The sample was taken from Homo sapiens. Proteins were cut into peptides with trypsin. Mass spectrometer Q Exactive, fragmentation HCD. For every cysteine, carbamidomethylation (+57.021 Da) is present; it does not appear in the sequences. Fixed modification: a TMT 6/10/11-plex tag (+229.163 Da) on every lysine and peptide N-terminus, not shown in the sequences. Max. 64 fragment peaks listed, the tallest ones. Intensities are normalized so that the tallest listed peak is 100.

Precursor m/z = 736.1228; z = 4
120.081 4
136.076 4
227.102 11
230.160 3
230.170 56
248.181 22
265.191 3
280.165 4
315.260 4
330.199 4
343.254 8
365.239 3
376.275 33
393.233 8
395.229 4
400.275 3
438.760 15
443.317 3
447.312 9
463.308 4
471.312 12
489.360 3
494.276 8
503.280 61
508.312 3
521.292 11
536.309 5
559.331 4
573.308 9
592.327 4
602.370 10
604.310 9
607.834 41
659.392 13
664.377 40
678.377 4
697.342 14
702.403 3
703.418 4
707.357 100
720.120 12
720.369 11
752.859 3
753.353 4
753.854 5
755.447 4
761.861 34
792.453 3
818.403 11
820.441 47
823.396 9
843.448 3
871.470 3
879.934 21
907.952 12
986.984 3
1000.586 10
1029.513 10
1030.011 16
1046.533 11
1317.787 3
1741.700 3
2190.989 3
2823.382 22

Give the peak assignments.
- imm. Y, 136.076
- int. PE, 227.102
- tag ion, 230.170
- a1, 365.239
- y1, 376.275
- b1, 393.233
- y5^2, 438.760
- y2, 463.308
- y6-H2O^2, 494.276
- y6^2, 503.280
- b2, 521.292
- b3, 592.327
- y8^2, 604.310
- y10^2, 697.342
- y4-H2O, 702.403
- b4, 707.357
- precursor-CH4SO^4, 720.120
- precursor-CH4SO^4 13C, 720.369
- y11-H2O^2, 752.859
- y11-NH3^2, 753.353
- y11-NH3^2 13C, 753.854
- y11^2, 761.861
- y12^2, 818.403
- b5, 820.441
- b7-NH3, 1029.513
- b7, 1046.533

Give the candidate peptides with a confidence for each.
YQADIPEM(ox)LLEGESDEREQSK (0.90)

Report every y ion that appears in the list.
y1, y2, y5, y6, y8, y10, y11 and y12.

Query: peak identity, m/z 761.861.
At m/z 761.861 the ion is y11^2, which denotes the last 11 residues (EGESDEREQSK), charge 2+.

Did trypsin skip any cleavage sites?
Missed cleavage count: 1; located after R17.